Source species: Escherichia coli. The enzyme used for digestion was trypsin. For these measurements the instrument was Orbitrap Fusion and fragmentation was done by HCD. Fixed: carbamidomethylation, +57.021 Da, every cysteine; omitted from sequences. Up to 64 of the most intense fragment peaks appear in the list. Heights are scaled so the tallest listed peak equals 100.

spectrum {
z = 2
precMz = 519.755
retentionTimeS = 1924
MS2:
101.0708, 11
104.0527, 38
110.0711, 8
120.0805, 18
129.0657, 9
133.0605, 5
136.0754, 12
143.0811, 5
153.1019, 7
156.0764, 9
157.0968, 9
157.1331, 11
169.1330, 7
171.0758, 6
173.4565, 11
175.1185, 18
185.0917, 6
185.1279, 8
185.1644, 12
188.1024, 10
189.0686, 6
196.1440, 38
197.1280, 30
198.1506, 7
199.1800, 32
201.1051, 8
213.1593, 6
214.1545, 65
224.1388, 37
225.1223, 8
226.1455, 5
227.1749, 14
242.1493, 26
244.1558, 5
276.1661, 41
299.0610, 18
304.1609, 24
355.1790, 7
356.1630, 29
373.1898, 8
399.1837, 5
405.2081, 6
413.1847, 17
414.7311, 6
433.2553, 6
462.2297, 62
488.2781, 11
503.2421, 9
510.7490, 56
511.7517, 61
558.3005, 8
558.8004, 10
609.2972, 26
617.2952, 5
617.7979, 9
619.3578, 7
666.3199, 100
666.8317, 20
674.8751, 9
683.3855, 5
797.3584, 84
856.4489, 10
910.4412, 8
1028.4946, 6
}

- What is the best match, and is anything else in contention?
  QLMGFGETR
Conf.: confident

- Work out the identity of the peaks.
  y6 666.3199, y7 797.3584, a2 214.1545, y4 462.2297, precursor-H2O++ 510.7490, y2 276.1661, immonium M 104.0527, b2-H2O 224.1388, b3-NH3 356.1630, b2 242.1493, y5 609.2972, immonium F 120.0805, y1 175.1185, b4-NH3 413.1847, a1 101.0708, b3 373.1898, b2-NH3 225.1223, y8 910.4412, b3-H2O 355.1790, y3 405.2081, int. MG 189.0686, y7++ 399.1837

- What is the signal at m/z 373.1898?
  mz=373.1898; ion=b3; description=the first 3 residues (QLM), charge 1+